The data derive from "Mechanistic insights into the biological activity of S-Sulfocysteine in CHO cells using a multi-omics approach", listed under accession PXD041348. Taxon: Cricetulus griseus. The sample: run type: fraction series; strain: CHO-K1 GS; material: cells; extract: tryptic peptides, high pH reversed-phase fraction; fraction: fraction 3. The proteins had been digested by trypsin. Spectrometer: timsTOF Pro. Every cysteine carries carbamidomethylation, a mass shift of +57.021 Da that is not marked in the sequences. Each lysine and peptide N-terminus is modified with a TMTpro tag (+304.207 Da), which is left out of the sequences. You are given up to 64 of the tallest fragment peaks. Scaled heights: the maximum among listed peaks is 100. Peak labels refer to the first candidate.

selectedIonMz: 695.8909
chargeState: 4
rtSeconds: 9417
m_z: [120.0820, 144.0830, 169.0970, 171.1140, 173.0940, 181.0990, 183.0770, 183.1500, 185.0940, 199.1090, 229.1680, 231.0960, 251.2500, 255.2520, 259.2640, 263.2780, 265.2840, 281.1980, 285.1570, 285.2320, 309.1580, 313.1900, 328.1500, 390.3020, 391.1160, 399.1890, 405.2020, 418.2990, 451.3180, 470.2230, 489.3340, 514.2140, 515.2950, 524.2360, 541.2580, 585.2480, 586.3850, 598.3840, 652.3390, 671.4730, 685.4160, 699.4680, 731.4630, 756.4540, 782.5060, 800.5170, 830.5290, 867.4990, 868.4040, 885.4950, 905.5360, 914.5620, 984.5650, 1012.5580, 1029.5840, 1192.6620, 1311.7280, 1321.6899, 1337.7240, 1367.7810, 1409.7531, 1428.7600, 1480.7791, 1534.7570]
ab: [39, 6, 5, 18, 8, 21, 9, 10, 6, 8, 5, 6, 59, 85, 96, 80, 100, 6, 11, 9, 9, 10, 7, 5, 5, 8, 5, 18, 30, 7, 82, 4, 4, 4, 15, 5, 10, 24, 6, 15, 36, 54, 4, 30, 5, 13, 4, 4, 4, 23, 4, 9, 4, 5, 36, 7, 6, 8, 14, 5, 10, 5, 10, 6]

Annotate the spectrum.
| m/z | ion |
|---|---|
| 120.0820 | imm F |
| 328.1500 | int PTE |
| 390.3020 | a1+ |
| 418.2990 | b1+ |
| 451.3180 | y1+ |
| 470.2230 | int PTEAA |
| 489.3340 | b2+ |
| 541.2580 | int PITND |
| 586.3850 | b3+ |
| 598.3840 | y2+ |
| 671.4730 | a4+ |
| 685.4160 | y3+ |
| 699.4680 | b4+ |
| 756.4540 | y4+ |
| 782.5060 | b5-H2O+ |
| 800.5170 | b5+ |
| 885.4950 | y5+ |
| 914.5620 | b6+ |
| 984.5650 | y6+ |
| 1012.5580 | b7-NH3+ |
| 1029.5840 | b7+ |
| 1409.7531 | b11-H2O+ |
| 1480.7791 | b12-H2O+ |

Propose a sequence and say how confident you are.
{"LAPITNDPTEAAAVGAVEASFK": "near certain"}

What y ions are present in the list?
y1, y2, y3, y4, y5 and y6.